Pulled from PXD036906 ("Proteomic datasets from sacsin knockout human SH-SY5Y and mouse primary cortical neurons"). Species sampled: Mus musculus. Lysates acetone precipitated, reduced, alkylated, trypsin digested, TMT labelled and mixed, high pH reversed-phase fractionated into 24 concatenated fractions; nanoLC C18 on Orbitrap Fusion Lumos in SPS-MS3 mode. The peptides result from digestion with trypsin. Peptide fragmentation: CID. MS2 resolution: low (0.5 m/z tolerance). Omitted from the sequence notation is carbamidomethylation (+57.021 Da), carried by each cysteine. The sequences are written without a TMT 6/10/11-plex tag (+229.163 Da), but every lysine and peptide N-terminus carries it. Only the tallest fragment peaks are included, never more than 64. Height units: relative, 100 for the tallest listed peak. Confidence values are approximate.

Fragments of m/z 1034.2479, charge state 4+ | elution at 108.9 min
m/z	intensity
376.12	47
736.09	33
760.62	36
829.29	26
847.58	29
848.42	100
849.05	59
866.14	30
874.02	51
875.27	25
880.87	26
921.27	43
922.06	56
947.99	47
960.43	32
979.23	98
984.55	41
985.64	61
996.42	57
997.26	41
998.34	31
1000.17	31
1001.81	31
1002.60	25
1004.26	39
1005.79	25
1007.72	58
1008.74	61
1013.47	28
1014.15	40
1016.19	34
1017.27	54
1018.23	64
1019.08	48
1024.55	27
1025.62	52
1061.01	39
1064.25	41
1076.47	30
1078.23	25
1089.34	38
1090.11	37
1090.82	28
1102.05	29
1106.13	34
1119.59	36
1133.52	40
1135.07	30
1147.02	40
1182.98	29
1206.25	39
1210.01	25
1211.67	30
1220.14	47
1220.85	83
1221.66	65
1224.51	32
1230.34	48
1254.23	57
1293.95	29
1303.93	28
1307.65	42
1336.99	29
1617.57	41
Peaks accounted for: 376.12 = y1 | 736.09 = y5 | 1064.25 = y8 | 847.58 = y13^2 | 1307.65 = y21^2 | 1017.27 = b8 | 1089.34 = b18^2 | 1147.02 = b19^2 | 1220.85 = b20^2 | 1211.67 = b20-H2O^2 | 1303.93 = b22-H2O^2 or b22-NH3^2
Match: GSGDDQEVLFDQILM[Oxidation]GQVDFPSPYWDNVSDSAK [good]
Modifications: oxidation on M15 | Formula: C177[13C]8H275N41[15N]2O62S | Backbone bonds with an ion: 8 of 32 | Species: Mus musculus | Precursor neutral mass: 4132.962 Da | Order not shown by the fragments: G1-V8, L9-Q12, I13-V18, P21-W25, D26-V28, S29-A32